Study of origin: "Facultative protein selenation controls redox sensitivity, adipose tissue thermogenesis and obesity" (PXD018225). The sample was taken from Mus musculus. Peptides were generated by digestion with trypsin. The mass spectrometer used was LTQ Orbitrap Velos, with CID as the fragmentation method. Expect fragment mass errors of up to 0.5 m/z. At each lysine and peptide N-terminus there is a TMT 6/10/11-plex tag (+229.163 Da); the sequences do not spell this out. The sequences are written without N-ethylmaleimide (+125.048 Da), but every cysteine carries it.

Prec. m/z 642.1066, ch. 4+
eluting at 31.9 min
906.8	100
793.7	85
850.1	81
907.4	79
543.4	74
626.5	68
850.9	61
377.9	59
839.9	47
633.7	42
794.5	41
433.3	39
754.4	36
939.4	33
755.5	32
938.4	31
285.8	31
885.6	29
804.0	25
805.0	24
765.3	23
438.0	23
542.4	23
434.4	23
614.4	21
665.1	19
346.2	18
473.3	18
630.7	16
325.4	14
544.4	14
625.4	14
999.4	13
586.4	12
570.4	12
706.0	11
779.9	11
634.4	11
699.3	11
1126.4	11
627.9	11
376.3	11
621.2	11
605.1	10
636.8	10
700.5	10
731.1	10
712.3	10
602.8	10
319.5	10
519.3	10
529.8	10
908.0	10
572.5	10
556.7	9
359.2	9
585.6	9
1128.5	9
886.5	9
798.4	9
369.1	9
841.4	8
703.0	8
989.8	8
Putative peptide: ESAKPCEAEGILPSHGK
P(correct): 99%
Modified residues: only the fixed ones; Elemental formula: C104[13C]12H188N25[15N]3O34S; Theoretical neutral mass: 2564.3877 Da; Observed mass: 2564.397 Da; Residues whose order the peaks leave open: S2-K4, P5-E7, A8-E9, P13-S14
What each peak is: 906.8 is b(12)^2+ | 793.7 is b(10)^2+ | 850.1 is b(11)^2+ | 377.9 is y(5)^2+ | 433.3 is y(2) | 754.4 is y(5) | 285.8 is y(3)^2+ | 765.3 is b(9)^2+ | 438.0 is b(4)^2+ | 665.1 is b(7)^2+ | 570.4 is y(3) | 376.3 is y(1) | 519.3 is y(8)^2+ | 359.2 is b(1)